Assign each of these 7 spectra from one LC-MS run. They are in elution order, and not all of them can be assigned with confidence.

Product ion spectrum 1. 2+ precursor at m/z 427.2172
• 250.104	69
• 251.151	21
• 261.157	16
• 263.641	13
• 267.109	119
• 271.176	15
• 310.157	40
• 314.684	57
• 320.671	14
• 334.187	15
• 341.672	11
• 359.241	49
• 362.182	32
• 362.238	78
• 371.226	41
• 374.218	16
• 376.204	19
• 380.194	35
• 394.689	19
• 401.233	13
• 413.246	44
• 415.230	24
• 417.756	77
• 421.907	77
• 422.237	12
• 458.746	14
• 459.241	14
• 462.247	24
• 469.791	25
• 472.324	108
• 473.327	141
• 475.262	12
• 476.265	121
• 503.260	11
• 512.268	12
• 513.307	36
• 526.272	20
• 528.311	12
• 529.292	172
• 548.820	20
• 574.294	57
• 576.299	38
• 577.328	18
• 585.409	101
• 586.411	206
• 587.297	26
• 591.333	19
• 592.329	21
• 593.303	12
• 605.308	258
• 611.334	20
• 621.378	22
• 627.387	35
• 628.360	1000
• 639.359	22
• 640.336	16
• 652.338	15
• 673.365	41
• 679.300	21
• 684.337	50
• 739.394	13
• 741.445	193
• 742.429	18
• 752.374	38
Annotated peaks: 476.27 y4 | 605.31 y5 +E | 752.37 y6 +F | 679.30 b6 | 271.18 y2-NH3 | 401.23 y3-H2O | 459.24 y4-NH3 | 587.30 y5-H2O
Putative peptide: TFEGMIR [fairly confident]
Formula: C37H60N10O11S | Error: +4.1 ppm | Share of listed intensity explained: 13% | Measured neutral mass: 852.420 Da | Residues the ladder does not order: G4-I6
Likely interfering peptide: EHILLAR, 2+, precursor 426.26. Ions: 267.11 b2 | 359.24 y3 | 380.19 b3 | 472.32 y4 | 585.41 y5

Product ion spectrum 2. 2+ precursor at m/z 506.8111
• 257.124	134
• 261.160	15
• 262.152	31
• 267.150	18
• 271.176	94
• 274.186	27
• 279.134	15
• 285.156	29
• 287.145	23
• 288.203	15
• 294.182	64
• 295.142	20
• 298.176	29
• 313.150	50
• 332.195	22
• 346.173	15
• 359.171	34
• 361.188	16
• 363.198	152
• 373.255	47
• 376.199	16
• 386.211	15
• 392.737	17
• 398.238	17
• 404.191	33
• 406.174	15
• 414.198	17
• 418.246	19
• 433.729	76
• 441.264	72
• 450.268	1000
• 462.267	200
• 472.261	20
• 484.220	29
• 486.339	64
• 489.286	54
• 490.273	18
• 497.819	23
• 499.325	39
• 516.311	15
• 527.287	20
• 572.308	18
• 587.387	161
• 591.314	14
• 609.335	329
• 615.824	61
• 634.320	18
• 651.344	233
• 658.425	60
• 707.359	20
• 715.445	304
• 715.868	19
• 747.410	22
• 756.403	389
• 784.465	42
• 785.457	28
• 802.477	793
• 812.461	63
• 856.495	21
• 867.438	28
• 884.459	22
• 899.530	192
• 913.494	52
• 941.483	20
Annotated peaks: 274.19 y2 +VR | 373.26 y3 +V | 486.34 y4 +I | 587.39 y5 +T | 658.43 y6 +A | 715.45 y7 +G | 802.48 y8 +S | 899.53 y9 +P | 450.27 y9²⁺ | 298.18 b3 +LPS | 527.29 b6 +GAT | 784.47 y8-H2O | 785.46 y8-NH3 | 392.74 y8-H2O²⁺ | 441.26 y9-H2O²⁺ | 313.15 int. PSGA | 414.20 int. PSGAT
Putative peptide: LPSGATIVVR [confident]
Formula: C45H81N13O13 | Error: -0.0 ppm | Share of listed intensity explained: 53% | Measured neutral mass: 1011.608 Da | Residues the ladder does not order: V9-R10
Likely interfering peptide: AGQFFVTSR, 2+, precursor 506.76. Ions: 257.12 b3 | 262.15 y2 | 363.20 y3 | 404.19 b4 | 462.27 y4 | 609.34 y5 | 756.40 y6 | 884.46 y7 | 941.48 y8

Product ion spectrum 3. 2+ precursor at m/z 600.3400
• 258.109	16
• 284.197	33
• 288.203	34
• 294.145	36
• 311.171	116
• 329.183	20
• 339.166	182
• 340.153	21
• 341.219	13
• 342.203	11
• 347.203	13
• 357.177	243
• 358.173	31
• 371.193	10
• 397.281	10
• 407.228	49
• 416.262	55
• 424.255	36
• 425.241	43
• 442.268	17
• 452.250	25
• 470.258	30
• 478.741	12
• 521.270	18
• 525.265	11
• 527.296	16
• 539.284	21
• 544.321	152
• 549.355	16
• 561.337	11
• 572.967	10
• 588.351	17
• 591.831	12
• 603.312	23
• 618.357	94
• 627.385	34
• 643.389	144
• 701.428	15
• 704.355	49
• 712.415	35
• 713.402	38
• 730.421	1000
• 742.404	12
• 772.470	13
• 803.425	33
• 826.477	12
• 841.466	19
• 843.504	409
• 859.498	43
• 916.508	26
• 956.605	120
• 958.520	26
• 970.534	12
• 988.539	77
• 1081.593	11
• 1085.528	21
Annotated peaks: 288.20 y2 +LR | 416.26 y3 +Q | 544.32 y4 +Q | 643.39 y5 +V | 730.42 y6 +S | 843.50 y7 +I | 357.18 b3 +ENL | 470.26 b4 +I | 527.30 y4-NH3 | 712.42 y6-H2O | 826.48 y7-NH3 | 339.17 b3-H2O | 340.15 b3-NH3 | 452.25 b4-H2O | 539.28 b5-H2O | 329.18 a3 | 442.27 a4 | 591.83 precursor-NH3²⁺ | 341.22 int. NLI
Putative peptide: ENLISVQQLR [confident]
Formula: C51H90N16O17 | Error: -1.3 ppm | Share of listed intensity explained: 68% | Source protein: Type IV pilus assembly ATPase PilB (pilB, Q1D098) | Measured neutral mass: 1198.665 Da | Residues the ladder does not order: E1-L3, L9-R10
Likely interfering peptide: VLEQLGTLATR, 2+, precursor 600.85. Ions: 342.20 b3 | 347.20 y3 | 561.34 y5 | 618.36 y6 | 859.50 y8 | 988.54 y9

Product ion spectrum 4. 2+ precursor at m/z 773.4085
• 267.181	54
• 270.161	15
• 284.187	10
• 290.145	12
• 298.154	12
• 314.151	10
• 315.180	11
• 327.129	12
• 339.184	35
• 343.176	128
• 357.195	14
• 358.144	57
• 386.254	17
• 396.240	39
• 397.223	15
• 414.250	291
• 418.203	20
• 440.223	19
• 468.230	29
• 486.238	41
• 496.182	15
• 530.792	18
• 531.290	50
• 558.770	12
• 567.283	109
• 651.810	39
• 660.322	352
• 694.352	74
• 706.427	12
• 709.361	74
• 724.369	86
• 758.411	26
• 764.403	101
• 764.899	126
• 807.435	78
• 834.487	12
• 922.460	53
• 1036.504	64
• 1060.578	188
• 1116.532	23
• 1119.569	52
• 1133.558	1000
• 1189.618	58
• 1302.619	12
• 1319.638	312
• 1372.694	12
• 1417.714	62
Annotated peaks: 706.43 y6 | 834.49 y7 +Q | 1060.58 y9 +PE | 530.79 y9²⁺ | 1189.62 y10 +E | 1417.71 y12 +PM | 709.36 y12²⁺ | 357.20 b3 +KPM | 486.24 b4 +E | 339.18 b3-H2O | 468.23 b4-H2O | 764.40 precursor-H2O²⁺ | 764.90 precursor-NH3²⁺
Putative peptide: KPMEPEQFITAVR [fairly confident]
Formula: C69H112N18O20S | Error: +0.2 ppm | Share of listed intensity explained: 20% | Source protein: DigR (digR, Q1A7N5) | Measured neutral mass: 1544.802 Da | Residues the ladder does not order: P2-M3, P5-E6, F8-R13

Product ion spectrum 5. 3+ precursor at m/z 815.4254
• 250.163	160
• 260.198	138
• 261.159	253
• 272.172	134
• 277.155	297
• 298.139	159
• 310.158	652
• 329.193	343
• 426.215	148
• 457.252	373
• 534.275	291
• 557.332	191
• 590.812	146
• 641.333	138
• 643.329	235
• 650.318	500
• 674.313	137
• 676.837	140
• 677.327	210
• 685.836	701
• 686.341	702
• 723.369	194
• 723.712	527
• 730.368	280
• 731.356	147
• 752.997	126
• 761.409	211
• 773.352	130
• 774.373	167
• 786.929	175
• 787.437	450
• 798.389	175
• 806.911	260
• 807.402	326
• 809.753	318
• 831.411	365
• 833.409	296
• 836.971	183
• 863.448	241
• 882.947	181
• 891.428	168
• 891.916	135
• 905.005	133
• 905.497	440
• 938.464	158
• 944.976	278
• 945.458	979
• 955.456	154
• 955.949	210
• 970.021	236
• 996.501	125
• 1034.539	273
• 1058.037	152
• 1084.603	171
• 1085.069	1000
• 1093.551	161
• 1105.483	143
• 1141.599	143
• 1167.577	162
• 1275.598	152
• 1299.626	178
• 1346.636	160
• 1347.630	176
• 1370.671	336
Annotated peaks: 260.20 y2 +IK | 557.33 y5 +PEA | 786.93 y14²⁺ | 905.01 y16²⁺ +HV | 277.16 b2 +YL | 773.35 b6 | 641.33 b11²⁺ | 534.28 b9-H2O²⁺ | 809.75 precursor-NH3³⁺
Putative peptide: YLTEEHVGRPVVVMNYPEAIK [fairly confident]
Formula: C111H174N28O32S | Error: -1.1 ppm | Share of listed intensity explained: 11% | Source protein: Asparagine--tRNA ligase (asnS, Q1DA04) | Measured neutral mass: 2443.254 Da | Residues the ladder does not order: Y1-L2, T3-E5, G8-V11, V12-Y16, P17-A19, I20-K21

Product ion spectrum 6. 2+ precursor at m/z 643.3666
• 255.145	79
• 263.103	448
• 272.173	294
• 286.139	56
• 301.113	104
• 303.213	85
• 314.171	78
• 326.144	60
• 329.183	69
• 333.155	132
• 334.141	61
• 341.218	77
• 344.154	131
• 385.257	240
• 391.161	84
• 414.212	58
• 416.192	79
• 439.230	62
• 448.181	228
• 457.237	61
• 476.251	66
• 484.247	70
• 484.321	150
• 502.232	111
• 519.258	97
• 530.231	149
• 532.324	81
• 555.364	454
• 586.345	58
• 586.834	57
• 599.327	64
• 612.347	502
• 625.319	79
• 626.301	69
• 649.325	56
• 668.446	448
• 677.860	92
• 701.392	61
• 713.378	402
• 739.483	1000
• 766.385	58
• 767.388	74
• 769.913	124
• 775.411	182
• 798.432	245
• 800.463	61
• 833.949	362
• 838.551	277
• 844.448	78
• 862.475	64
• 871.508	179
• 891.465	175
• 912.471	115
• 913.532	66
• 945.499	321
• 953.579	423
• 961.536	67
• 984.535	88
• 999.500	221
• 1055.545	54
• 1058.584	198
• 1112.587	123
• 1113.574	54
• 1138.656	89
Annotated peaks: 272.17 y2 +PR | 385.26 y3 +L | 484.32 y4 +V | 555.36 y5 +A | 668.45 y6 +L | 739.48 y7 +A | 838.55 y8 +V | 953.58 y9 +D | 1138.66 y11 +GQ | 333.16 b3 +FGQ | 448.18 b4 +D | 255.15 y2-NH3 | 532.32 y10-H2O²⁺ | 530.23 b5-NH3 | 286.14 int. DVA | 301.11 int. GQD
Putative peptide: FGQDVALAVLPR [confident]
Formula: C59H96N16O16 | Error: -0.3 ppm | Share of listed intensity explained: 41% | Measured neutral mass: 1284.719 Da | Residues the ladder does not order: G2-Q3, P11-R12
Likely interfering peptide: FDAGIAEIISHYPPDRK, 3+, precursor 643.67. Ions: 263.10 b2 | 303.21 y2 | 334.14 b3 | 391.16 b4 | 612.35 y5 | 775.41 y6 | 912.47 y7 | 999.50 y8 | 1112.59 y9

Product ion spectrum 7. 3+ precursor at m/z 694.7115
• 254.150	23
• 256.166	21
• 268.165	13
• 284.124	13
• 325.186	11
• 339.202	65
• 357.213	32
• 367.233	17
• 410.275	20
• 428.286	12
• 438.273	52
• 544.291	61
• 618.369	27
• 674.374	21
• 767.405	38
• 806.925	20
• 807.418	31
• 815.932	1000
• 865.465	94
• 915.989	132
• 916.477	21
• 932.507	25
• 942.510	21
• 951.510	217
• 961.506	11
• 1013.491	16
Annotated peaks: 932.51 y16²⁺
Putative peptide: AFADLYALTKEDLLTLER [tentative]
Measured neutral mass: 2081.113 Da

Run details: Sample organism: Myxococcus xanthus. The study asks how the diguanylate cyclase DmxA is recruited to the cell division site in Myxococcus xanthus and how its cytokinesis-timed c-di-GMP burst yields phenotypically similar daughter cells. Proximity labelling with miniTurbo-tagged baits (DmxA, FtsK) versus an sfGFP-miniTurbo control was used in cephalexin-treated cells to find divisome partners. Sample details: material: cells; treatment: biotin 100 µM and cephalexin 35 µg/ml; time: 4 h; medium: 1% CTT liquid medium; extract: streptavidin enrichment of biotinylated proteins, on-bead tryptic digest. Proteins were digested with trypsin. Mass spectrometer: Orbitrap Exploris 480. Fragmentation method: HCD.